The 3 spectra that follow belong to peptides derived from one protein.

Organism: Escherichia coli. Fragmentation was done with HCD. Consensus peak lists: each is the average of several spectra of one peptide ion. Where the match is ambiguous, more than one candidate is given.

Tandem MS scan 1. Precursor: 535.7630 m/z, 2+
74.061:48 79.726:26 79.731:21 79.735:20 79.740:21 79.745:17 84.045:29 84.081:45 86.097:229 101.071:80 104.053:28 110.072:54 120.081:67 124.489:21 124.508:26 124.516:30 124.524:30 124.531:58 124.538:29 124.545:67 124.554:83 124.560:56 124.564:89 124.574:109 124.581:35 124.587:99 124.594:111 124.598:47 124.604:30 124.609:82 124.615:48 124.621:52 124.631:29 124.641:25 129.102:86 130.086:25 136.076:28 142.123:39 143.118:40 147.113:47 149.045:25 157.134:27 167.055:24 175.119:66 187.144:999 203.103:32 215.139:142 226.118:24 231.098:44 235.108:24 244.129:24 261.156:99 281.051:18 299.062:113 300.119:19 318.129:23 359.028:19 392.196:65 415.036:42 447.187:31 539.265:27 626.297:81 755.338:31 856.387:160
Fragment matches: 147.11 y1; 261.16 y2; 392.20 y3; 539.27 y4; 626.30 y5; 755.34 y6; 856.39 y7; 215.14 b2; 129.10 y1-18; 130.09 y1-17; 244.13 y2-17; 74.06 a1; 187.14 a2; 203.10 internal TE-28; 231.10 internal TE; 235.11 internal SF; 300.12 internal TES-18; 318.13 internal TES; 84.05 immonium E-18; 84.08 immonium K-17; 86.10 immonium L/I; 104.05 immonium M; 120.08 immonium F
Leading candidate: TITESFMNK
Conf.: 99%

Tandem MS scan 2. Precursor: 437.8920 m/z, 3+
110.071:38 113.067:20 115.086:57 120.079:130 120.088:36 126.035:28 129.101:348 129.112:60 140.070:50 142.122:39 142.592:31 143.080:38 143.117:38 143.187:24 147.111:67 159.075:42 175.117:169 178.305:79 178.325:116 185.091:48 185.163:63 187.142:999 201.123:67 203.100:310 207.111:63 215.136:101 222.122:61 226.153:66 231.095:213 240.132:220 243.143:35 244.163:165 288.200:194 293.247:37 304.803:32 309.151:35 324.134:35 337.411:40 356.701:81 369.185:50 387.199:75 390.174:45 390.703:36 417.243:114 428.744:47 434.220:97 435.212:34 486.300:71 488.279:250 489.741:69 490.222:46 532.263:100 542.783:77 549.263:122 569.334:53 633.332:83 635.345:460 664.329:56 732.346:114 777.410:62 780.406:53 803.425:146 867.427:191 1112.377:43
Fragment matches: 147.11 y1; 244.16 y2; 486.30 y4; 633.33 y5; 780.41 y6; 390.70 y6^2; 867.43 y7; 434.22 y7^2; 549.26 y9^2; 215.14 b2; 532.26 b5; 129.10 y1-18; 226.15 y2-18; 569.33 y5-64; 803.43 y7-64; 489.74 y8-18^2; 490.22 y8-17^2; 187.14 a2; 390.17 internal M[+15.9949]NK; 120.08 immonium F
Leading candidate: TITESFM[+15.9949]NKPK
Conf.: 99%

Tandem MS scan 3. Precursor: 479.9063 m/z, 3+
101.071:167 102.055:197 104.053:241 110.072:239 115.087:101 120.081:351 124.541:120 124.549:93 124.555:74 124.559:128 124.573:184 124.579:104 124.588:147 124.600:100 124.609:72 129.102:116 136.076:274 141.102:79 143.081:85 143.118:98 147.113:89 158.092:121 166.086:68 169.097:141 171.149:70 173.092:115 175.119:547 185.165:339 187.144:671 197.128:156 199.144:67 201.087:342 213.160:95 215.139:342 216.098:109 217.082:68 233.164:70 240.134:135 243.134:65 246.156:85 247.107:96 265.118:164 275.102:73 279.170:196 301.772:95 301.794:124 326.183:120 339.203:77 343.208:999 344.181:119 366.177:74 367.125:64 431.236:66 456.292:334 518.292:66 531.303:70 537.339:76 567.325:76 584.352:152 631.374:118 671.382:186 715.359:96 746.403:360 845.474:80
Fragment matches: 175.12 y1; 246.16 y2; 343.21 y3; 456.29 y4; 584.35 y5; 671.38 y6; 215.14 b2; 344.18 b3; 158.09 y1-17; 567.33 y5-17; 197.13 b2-18; 187.14 a2; 141.10 internal PA-28; 169.10 internal PA; 216.10 internal SQ; 243.13 internal LE; 339.20 internal QLP; 101.07 immonium Q; 102.06 immonium E; 104.05 immonium M; 136.08 immonium Y
Leading candidate: TLEYEMSQLPAR
Conf.: 99%

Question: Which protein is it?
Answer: Mating pair stabilization protein TraN (traN, P24082).

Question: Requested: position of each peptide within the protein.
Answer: TITESFMNK (91-99), TITESFMNKPK (91-101), TLEYEMSQLPAR (175-186).

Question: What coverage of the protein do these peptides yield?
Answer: 23 of 602 residues; coverage 4%.